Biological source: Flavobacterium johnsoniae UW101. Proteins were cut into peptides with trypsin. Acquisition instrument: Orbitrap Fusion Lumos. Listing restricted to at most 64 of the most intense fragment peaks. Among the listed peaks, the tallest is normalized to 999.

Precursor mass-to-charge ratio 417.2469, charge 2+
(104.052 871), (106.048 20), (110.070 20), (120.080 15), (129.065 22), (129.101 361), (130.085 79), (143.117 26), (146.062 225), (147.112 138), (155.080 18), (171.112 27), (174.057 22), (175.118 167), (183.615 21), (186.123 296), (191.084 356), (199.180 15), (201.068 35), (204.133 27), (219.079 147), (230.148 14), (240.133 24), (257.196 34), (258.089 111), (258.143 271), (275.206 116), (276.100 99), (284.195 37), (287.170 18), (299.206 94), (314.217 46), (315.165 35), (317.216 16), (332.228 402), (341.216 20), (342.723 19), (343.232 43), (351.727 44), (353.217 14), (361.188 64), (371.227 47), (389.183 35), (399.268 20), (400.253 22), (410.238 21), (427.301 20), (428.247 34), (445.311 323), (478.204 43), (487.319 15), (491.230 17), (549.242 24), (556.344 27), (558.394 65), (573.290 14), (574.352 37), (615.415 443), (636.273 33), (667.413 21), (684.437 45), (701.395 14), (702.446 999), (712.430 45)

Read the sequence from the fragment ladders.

Precursor neutral mass is 832.479 Da (m/z 417.2469, charge state 2+).

y series read C-terminus first; origin at water plus a proton (19.018):
y1 147.112: +128.094 = K
y2 275.206: +128.094 = K
y3 332.228: +57.022 = G
y4 445.311: +113.083 = L/I
y5 558.394: +113.083 = L/I
y6 615.415: +57.021 = G
y7 702.446: +87.031 = S
What remains between the final y ion and the whole peptide (MH+)? 131.04 = M

b ladder from the N-terminus, baseline proton = 1.007:
b2 219.079: +218.072 = a gap that may be A + M(+15.99), or M + S (this step gives no order)
b3 276.100: +57.021 = G
b4 389.183: +113.083 = L/I

Calculated mass 832.484 Da; matched peptide MSGLIGKK. Caveat: nothing in these steps tells L from I.

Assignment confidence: confident
Assigned peaks:
147.112  y1
275.206  y2
332.228  y3
445.311  y4
558.394  y5
615.415  y6
702.446  y7
351.727  y7 2+
219.079  b2
276.100  b3
389.183  b4
129.101  y1-H2O
130.085  y1-NH3
257.196  y2-H2O
314.217  y3-H2O
427.301  y4-H2O
684.437  y7-H2O
342.723  y7-H2O 2+
201.068  b2-H2O
258.089  b3-H2O
191.084  a2
361.188  a4
143.117  internal-GL-CO
171.112  internal-GL
186.123  internal-GK
240.133  internal-SGL-H2O
258.143  internal-SGL
284.195  internal-GLI
299.206  internal-IGK
341.216  internal-GLIG
371.227  internal-SGLI
104.052  immonium M